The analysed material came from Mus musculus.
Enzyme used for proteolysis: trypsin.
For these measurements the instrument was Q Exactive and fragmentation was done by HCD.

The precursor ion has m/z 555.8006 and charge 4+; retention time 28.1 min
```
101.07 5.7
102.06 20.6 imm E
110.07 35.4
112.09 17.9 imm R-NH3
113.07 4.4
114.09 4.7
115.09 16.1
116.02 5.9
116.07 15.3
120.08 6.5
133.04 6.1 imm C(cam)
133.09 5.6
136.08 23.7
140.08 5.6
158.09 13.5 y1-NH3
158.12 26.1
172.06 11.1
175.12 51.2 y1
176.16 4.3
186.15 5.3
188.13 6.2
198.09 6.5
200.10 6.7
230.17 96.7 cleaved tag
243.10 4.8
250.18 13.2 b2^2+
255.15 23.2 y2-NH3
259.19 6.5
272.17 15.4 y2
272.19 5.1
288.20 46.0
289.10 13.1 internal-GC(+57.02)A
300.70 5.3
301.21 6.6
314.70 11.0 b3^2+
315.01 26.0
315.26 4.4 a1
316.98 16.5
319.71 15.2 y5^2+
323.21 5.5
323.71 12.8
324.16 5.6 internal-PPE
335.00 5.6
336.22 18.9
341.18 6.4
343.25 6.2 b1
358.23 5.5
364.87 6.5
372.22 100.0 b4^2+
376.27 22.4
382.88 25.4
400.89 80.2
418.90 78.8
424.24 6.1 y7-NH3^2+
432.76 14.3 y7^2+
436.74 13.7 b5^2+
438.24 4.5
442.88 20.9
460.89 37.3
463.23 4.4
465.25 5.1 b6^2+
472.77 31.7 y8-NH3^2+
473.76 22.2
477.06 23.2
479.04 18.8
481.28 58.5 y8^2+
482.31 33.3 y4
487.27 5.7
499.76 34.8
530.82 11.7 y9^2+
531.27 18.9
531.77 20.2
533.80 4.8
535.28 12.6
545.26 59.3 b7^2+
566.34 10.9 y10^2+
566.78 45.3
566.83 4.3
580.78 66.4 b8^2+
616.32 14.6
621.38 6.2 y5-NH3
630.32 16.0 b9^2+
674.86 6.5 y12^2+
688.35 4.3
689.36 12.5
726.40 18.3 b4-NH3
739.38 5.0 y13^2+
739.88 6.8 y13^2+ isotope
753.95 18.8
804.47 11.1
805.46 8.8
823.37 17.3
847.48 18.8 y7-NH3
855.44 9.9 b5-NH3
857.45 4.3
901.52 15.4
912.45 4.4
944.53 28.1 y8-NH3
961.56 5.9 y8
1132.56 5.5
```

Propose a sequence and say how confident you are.
(+229.16)-LREDEGC(+57.02)AVPPERPLPR
Est. probability: 0.99

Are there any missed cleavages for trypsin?
The count is 1, after R2.

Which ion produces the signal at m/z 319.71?
The ion y5^2+ gives the peak at m/z 319.71; it corresponds to the last 5 residues (RPLPR), charge 2+.

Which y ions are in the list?
y1, y2, y4, y5, y7, y8, y9, y10, y12 and y13.

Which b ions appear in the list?
b1, b2, b3, b4, b5, b6, b7, b8 and b9.